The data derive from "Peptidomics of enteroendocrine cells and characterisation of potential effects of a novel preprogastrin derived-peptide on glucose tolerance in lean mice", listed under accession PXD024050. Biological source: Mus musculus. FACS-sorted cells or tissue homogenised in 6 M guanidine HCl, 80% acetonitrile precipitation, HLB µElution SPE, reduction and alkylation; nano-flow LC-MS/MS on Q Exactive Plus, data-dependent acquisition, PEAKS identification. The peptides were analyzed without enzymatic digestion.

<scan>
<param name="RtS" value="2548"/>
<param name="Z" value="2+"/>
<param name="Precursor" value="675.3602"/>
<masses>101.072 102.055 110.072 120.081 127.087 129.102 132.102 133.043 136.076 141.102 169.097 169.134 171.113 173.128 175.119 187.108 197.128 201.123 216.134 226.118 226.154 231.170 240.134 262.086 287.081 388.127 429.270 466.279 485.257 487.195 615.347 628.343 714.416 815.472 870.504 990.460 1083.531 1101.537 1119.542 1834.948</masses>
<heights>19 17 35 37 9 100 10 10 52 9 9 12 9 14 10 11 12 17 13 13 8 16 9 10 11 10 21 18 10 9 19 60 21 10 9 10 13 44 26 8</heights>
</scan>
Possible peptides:
  SKASAGLVTC[Carbamidomethyl]GSVL (prob. 90%)
Mods: carbamidomethylation on C10; Monoisotopic mass: 1348.7021 Da; Error: +2.8 ppm; Backbone bonds with an ion: 5 of 13; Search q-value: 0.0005; Organism: Mus musculus
Peaks accounted for: 1101.537 [b12-18]; 1119.542 [b12]; 714.416 [b8]; 615.347 [b7]; 231.170 [y2]; 216.134 [b2]; 132.102 [y1]; 133.043 [immonium C(cam)]